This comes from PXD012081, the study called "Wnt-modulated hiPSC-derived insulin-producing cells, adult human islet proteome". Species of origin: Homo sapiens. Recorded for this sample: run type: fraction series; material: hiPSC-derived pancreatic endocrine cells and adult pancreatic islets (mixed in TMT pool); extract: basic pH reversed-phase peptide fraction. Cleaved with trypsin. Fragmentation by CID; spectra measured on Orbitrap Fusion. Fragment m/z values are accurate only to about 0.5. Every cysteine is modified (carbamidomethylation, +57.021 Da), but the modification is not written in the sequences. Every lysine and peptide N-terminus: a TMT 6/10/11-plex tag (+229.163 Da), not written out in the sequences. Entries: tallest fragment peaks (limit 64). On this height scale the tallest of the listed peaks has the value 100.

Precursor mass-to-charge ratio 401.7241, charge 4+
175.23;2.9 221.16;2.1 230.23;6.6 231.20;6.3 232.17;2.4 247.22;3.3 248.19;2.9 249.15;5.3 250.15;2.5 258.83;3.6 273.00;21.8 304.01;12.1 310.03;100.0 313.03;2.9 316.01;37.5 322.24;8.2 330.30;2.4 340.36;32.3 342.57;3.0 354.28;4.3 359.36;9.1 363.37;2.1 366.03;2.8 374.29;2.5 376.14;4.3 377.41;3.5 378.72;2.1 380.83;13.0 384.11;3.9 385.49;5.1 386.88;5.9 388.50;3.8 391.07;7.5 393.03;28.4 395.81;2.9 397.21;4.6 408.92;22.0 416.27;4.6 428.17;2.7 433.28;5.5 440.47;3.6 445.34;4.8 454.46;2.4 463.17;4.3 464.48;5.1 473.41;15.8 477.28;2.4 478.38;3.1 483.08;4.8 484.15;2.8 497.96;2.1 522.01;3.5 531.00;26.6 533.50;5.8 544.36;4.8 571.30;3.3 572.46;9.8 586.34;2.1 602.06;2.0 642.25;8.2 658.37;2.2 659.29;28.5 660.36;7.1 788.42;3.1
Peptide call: WQDEHKFR
Certainty: very strong, 99%
Elemental formula: C68[13C]8H112N18[15N]2O18 | Monoisotopic mass: 1602.8673 Da | Explained intensity: 58% | Bond coverage: 7 of 7 | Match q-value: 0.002 | From protein: MOB kinase activator 3A (MOB3A, Q96BX8) | Observed mass: 1602.867 Da | Order taken from the database: none
Marked peaks: y1 (175.23), y4^3 or b2^2 (273.00), y5-H2O^3 (310.03), y5^3 (316.01), y2 (322.24), y3^2 (340.36), y4^2 (408.92), b1 (416.27), y5^2 (473.41), y6^2 (531.00), b2 (544.36), b3-NH3 or b6^2 (642.25), b3 (659.29), b3 iso1 (660.36), b4 (788.42)